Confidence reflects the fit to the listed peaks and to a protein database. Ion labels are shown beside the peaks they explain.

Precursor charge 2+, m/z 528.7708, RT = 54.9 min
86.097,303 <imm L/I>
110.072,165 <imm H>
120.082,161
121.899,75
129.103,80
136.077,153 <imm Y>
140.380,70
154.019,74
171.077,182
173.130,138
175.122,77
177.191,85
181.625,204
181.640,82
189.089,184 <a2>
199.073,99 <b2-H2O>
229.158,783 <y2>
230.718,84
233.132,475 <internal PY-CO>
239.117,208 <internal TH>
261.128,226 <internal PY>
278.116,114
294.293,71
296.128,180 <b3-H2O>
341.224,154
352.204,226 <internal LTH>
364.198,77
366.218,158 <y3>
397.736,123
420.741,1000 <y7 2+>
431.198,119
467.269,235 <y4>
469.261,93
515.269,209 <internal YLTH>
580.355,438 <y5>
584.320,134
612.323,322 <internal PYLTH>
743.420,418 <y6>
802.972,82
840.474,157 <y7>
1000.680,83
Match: ESPYLTHPI - confident, 99%
Monoisotopic mass: 1055.5288 Da | Matched intensity: 72% | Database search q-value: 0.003 | Precursor neutral mass: 1055.527 Da

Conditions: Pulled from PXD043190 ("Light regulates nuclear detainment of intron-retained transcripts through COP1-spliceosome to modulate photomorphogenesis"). This one is from Arabidopsis thaliana. Conditions of this sample: genotype: DCS1 overexpression (YFP tag); treatment: immunoprecipitation bait DCS1 (YFP tag). Enzymatic digestion was performed using trypsin. How were the spectra acquired? On Orbitrap Fusion, using HCD.